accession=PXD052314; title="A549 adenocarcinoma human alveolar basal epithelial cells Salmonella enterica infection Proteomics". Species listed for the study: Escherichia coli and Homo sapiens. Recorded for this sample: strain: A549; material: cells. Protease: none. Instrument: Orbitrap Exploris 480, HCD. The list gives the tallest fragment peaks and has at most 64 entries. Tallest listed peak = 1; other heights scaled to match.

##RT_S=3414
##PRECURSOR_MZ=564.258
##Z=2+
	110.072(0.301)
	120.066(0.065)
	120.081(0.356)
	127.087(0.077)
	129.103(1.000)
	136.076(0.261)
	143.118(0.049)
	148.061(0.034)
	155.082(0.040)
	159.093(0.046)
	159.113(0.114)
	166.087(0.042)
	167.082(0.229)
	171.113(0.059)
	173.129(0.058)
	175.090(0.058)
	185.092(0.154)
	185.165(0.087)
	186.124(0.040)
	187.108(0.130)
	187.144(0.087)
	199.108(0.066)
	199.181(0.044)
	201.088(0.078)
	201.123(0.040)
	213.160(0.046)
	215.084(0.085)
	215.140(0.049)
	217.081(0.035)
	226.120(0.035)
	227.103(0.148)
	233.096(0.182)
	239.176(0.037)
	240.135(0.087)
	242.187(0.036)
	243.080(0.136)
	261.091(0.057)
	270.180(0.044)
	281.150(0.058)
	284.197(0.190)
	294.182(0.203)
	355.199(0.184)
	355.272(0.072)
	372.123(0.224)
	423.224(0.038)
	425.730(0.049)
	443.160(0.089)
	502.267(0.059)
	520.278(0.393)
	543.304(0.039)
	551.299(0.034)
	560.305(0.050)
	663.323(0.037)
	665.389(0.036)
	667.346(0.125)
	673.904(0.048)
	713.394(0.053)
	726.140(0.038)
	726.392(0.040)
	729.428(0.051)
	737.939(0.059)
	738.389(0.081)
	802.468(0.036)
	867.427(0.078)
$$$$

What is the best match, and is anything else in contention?
EMEAFPEKF [0.99]

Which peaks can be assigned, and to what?
| m/z | ion |
|---|---|
| 120.081 | immonium F |
| 166.087 | y1 |
| 233.096 | a2 |
| 243.080 | b2-H2O |
| 261.091 | b2 |
| 294.182 | y2 |
| 355.199 | PEK internal |
| 372.123 | b3-H2O |
| 423.224 | y3 |
| 443.160 | b4-H2O |
| 502.267 | y4-H2O |
| 520.278 | y4 |
| 667.346 | y5 |
| 738.389 | y6 |
| 867.427 | y7 |

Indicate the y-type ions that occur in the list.
y1, y2, y3, y4, y5, y6 and y7.